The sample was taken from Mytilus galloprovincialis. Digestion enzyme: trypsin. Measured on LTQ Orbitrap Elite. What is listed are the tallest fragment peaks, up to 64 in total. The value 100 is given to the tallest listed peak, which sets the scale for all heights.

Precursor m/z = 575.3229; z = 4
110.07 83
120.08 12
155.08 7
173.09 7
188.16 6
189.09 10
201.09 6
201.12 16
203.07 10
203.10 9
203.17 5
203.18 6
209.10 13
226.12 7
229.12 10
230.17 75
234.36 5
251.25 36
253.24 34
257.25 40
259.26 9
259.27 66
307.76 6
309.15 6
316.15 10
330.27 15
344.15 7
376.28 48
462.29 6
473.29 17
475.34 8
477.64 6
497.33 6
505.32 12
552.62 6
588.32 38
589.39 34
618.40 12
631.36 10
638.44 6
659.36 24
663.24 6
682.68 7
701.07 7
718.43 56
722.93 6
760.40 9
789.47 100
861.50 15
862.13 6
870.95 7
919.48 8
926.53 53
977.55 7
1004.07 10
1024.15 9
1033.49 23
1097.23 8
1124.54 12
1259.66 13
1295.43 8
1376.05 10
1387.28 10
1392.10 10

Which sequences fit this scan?
IDDK[TMT6plex]ATASDLLHAENVK[TMT6plex] (99%)

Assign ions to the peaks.
ion	m/z
y1	376.28
y2	475.34
y3	589.39
y4	718.43
y5	789.47
y6	926.53
b2	229.12
b3	344.15
b10	1259.66
a2	201.12
a3	316.15
int. DDK[TMT6plex]	588.32
int. DDK[TMT6plex]A	659.36
imm. H	110.07
tag ion	230.17

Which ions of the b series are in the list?
b2, b3 and b10.

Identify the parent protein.
Radixin (MGAL_10B045626, A0A8B6GN93), residues 278 to 294.

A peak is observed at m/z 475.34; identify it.
Peak at m/z 475.34, assigned y2: the last 2 residues (VK), charge 1+.